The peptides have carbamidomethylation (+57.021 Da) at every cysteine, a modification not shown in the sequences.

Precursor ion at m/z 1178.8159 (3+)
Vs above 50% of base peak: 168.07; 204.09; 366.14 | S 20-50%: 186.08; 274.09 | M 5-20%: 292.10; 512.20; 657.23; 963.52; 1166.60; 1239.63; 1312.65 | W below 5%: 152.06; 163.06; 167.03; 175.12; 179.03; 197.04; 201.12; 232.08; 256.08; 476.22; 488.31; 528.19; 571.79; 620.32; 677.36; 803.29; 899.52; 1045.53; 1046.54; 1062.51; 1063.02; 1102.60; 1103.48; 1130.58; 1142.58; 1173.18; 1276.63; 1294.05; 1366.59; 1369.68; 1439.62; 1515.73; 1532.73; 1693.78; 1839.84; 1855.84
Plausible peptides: no peptide assigned
Precursor neutral mass: 3533.426 Da

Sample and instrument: Digest: trypsin. Fragmentation by HCD.